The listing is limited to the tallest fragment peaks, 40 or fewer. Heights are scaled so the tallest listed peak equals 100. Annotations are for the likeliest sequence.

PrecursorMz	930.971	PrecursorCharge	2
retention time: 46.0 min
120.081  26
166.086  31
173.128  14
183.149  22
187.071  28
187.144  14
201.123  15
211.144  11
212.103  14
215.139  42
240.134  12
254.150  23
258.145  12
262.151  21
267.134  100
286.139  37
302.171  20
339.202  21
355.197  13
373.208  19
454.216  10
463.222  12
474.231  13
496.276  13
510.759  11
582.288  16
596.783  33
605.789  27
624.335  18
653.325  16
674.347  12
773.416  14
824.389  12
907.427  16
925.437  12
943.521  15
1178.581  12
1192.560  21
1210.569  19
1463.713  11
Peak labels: 166.086 = y1 +F; 267.134 = y2 +T; 187.071 = b2 +EG; 286.139 = b3 +V; 496.276 = b5 +PI; 624.335 = b6 +Q; 1210.569 = b11; 1192.560 = b11-H2O; 1463.713 = b14-H2O; 258.145 = a3; 254.150 = int(GVP); 302.171 = int(SIT); 339.202 = int(PIQ); 373.208 = int(TLAS); 582.288 = int(PIQNE); 120.081 = imm. F
First choice: EGVPIQNENQTLASITF
Match confidence: 0.90
Modified residues: none
Theoretical neutral mass: 1859.9265 Da
Bond coverage: 7 of 16
Species: Legionella pneumophila
Measured neutral mass: 1859.927 Da
Specificity: one end was not made by the enzyme

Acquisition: The sample under study is from Legionella pneumophila. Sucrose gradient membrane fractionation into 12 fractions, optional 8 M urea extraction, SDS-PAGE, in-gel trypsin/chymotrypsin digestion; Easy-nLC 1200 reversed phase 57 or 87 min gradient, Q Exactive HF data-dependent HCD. Proteolysis: trypsin. Fragmented by HCD.